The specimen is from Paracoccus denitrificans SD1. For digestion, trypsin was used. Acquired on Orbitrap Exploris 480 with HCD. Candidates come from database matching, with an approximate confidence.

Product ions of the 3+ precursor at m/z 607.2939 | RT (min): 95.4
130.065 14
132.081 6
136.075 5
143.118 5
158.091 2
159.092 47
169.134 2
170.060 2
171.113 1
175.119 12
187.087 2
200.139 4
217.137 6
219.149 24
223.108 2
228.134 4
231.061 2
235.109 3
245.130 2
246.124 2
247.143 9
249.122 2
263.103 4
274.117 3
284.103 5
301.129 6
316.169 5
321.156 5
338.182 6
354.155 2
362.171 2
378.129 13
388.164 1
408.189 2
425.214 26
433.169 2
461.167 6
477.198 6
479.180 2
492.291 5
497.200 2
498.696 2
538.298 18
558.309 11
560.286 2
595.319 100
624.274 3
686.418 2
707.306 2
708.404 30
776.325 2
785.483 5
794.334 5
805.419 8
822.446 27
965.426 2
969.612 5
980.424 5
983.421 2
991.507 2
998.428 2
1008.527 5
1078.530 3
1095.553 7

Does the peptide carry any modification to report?
The answer is no.

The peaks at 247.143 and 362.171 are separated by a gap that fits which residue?
Spacing 115.028 -> aspartate (D), residue mass 115.027.

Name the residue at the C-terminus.
Arginine (R).

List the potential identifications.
{"VFDDFTSWNLGLSYR": "99%"}

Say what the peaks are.
imm(Y) 136.075
int(LG-CO) 143.118
y1-NH3 158.091
imm(W) 159.092
int(LG) 171.113
y1 175.119
int(NL-CO) 200.139
a2 219.149
int(NL) 228.134
int(DD) 231.061
int(FD-CO) 235.109
int(SW-CO) 246.124
b2 247.143
int(FT) 249.122
int(FD) 263.103
int(SW) 274.117
int(WN) 301.129
y2-NH3 321.156
y2 338.182
b3 362.171
int(FDD) 378.129
int(SWN) 388.164
y3-NH3 408.189
y3 425.214
b4 477.198
int(DDFT) 479.180
y4 538.298
y5 595.319
b6-H2O 707.306
y6 708.404
b7-H2O 794.334
y7-NH3 805.419
y7 822.446
b8-H2O 980.424
y8-NH3 991.507
b8 998.428
y8 1008.527
y9-NH3 1078.530
y9 1095.553